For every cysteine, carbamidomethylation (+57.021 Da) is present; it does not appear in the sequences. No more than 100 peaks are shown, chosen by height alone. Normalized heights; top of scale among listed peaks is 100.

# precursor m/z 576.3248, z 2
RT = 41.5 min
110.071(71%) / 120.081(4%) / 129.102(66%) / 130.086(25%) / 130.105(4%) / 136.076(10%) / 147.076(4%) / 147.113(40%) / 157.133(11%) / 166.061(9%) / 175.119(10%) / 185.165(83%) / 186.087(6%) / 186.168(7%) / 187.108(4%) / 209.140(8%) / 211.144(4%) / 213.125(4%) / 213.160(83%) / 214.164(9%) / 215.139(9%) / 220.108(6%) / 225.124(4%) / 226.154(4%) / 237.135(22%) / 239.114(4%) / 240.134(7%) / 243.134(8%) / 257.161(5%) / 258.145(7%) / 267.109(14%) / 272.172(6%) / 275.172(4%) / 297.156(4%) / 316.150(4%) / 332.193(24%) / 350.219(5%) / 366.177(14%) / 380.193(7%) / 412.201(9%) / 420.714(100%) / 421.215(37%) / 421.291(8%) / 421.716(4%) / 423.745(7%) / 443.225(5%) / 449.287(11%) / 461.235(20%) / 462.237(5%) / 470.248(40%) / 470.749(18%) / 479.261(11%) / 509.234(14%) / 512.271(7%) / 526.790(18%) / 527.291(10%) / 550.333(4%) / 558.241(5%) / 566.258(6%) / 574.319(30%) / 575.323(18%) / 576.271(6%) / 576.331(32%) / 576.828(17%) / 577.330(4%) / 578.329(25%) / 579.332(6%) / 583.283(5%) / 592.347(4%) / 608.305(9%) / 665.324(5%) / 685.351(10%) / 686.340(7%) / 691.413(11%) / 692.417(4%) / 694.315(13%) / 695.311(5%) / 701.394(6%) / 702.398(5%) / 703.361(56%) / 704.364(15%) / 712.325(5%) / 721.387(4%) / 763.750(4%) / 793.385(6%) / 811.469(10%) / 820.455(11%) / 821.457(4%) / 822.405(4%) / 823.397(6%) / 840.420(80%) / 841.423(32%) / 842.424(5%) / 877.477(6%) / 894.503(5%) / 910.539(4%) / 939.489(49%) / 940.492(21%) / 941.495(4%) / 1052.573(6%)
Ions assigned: 420.714 y7(2+), 185.165 a2, 213.160 b2, 840.420 y7, 110.071 Imm-H, 129.102 y1-H2O, 703.361 y6, 939.489 y8, 470.248 y8(2+), 147.113 y1, 421.215 y7(2+)+i, 841.423 y7+i, 574.319 y5, 130.086 y1-NH3, 578.329 b5, 332.193 y3, 237.135 internal-VH, 940.492 y8+i, 461.235 y4, 575.323 y5+i, 470.749 y8(2+)+i, 526.790 y9(2+), 704.364 y6+i, 267.109 internal-HE, 509.234 internal-HEIE, 366.177 internal-VHE, 691.413 b6, 820.455 b7, 449.287 b4, 479.261 internal-LVHE, 685.351 y6-H2O, 527.291 y9(2+)+i, 412.201 y7-NH3(2+), 214.164 b2+i, 215.139 internal-EI-CO, 243.134 internal-EI, 209.140 internal-VH-CO, 421.291 a4, 186.168 a2+i, 258.145 y2-NH3, 380.193 internal-HEI, 686.340 y6-NH3, 579.332 b5+i, 1052.573 y9, 823.397 y7-NH3, 877.477 b8, 186.087 internal-GQ, 443.225 y4-H2O, 842.424 y7+2i, 350.219 internal-LVH, 462.237 y4+i, 257.161 y2-H2O, 550.333 a5, 822.405 y7-H2O, 421.716 y7(2+)+2i, 239.114 internal-HE-CO, 130.105 y1-H2O+i, 225.124 internal-EI-H2O, 941.495 y8+2i, 692.417 b6+i, 821.457 b7+i, 275.172 y2
ID: VLVHEIEGQK
Confidence: high, 99%
Formula: C51H86N14O16; Monoisotopic mass: 1150.6346 Da; Error: +0.4 ppm; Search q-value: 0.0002; Residues the ladder does not order: none

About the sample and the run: The digestion used trypsin. Instrument and fragmentation method: Orbitrap Exploris 480, HCD.